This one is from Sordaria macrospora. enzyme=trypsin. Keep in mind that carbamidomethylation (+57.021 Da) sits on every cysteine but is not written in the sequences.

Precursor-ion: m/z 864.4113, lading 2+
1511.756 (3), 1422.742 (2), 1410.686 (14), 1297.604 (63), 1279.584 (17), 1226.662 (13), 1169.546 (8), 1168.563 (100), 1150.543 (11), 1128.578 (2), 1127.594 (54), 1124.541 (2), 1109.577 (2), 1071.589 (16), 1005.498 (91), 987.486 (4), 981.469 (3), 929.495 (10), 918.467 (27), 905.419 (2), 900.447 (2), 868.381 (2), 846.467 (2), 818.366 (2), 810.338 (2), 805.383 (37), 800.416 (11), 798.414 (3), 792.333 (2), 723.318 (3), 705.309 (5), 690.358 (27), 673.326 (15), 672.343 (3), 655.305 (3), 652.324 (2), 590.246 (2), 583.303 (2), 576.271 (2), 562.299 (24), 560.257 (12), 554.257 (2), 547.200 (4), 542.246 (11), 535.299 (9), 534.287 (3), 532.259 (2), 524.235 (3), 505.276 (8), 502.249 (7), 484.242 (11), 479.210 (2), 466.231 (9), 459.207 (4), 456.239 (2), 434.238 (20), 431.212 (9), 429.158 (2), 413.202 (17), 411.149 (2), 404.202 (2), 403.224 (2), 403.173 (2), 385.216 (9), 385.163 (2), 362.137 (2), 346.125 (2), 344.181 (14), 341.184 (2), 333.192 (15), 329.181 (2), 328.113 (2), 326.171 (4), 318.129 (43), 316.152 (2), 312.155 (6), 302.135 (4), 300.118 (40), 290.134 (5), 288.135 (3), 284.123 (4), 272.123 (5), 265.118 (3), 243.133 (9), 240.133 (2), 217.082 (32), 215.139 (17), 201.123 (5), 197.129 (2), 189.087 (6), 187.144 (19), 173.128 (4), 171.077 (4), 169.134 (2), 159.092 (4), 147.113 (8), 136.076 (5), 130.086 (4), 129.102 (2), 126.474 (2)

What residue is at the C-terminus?
Lysine, symbol K.

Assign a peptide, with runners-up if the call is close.
1. TDTLEYSLDQGATWK (prob. 99%)

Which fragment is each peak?
y(1) at 147.113 | y(2) at 333.192 | y(3) at 434.238 | y(4) at 505.276 | y(5) at 562.299 | y(6) at 690.358 | y(7) at 805.383 | y(8) at 918.467 | y(9) at 1005.498 | y(10) at 1168.563 | y(11) at 1297.604 | y(12) at 1410.686 | b(2) at 217.082 | b(3) at 318.129 | b(4) at 431.212 | b(5) at 560.257 | b(6) at 723.318 | y(1)-18 at 129.102 | y(1)-17 at 130.086 | y(6)-18 at 672.343 | y(6)-17 at 673.326 | y(8)-18 at 900.447 | y(9)-18 at 987.486 | y(10)-18 at 1150.543 | y(10)-17^2 at 576.271 | y(11)-18 at 1279.584 | b(3)-18 at 300.118 | b(4)-18 at 413.202 | b(5)-18 at 542.246 | b(6)-18 at 705.309 | b(7)-18 at 792.333 | b(8)-18 at 905.419 | a(2) at 189.087 | a(3) at 290.134 | a(5) at 532.259 | int TL-28 at 187.144 | int TL-18 at 197.129 | int TL at 215.139 | int LE at 243.133 | int TW at 288.135 | int TLE-18 at 326.171 | int TLE at 344.181 | int DTLE at 459.207 | int YSLD at 479.210 | Imm-Y at 136.076 | Imm-W at 159.092
Looks chimeric with: TVDSVVPTPEQVSELK (2+), giving b(2) at 201.123 | b(3) at 316.152 | b(5) at 502.249 | y(8) at 929.495 | y(10) at 1127.594 | y(11) at 1226.662